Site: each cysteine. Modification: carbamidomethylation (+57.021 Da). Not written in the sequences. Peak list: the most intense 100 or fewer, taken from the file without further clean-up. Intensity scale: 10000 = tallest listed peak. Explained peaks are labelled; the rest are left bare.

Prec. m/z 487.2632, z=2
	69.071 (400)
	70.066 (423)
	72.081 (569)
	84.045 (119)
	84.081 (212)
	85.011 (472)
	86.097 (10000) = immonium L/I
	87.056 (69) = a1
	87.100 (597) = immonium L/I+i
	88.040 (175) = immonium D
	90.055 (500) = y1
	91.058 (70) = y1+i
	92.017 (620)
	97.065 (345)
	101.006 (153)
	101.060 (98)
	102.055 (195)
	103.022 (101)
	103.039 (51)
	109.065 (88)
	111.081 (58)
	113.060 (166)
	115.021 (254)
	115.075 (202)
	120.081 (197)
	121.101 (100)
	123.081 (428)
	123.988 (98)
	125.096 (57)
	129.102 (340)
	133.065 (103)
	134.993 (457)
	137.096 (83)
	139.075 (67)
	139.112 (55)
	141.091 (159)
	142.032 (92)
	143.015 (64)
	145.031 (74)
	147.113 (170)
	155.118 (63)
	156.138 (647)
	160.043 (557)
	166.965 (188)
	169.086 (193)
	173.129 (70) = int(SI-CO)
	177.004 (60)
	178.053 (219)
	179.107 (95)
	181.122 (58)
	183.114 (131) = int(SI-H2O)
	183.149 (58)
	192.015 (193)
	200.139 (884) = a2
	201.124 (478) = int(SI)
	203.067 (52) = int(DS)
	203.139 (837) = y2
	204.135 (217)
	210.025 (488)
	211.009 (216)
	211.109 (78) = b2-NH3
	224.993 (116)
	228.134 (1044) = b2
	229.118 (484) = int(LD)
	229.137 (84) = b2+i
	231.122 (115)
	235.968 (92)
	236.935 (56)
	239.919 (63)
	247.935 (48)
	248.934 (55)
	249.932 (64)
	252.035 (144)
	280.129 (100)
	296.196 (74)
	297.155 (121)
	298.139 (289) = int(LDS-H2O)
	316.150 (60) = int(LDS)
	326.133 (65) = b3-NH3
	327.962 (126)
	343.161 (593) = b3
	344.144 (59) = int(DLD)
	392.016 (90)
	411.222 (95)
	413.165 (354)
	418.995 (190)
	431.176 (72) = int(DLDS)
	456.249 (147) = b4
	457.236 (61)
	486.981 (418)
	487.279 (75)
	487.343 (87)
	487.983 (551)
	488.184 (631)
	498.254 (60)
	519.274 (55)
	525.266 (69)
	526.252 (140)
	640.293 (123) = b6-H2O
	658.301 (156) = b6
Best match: NLDLDSIIA - firm
Molecular formula: C42H72N10O16; Theoretical neutral mass: 972.5128 Da; Error: -1.0 ppm; Share of listed intensity explained: 54%; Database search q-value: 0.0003

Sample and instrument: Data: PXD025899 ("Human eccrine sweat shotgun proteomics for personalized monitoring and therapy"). Sample source (organism): Homo sapiens. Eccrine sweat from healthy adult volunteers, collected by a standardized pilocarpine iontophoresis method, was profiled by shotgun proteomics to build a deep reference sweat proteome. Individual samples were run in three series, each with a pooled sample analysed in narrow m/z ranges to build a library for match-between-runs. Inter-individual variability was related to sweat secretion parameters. Conditions of this sample: material: eccrine sweat; clinical group: healthy. Digested with trypsin. These spectra were measured on Q Exactive Plus. Charge deconvolution was applied to those fragments whose charge was readable.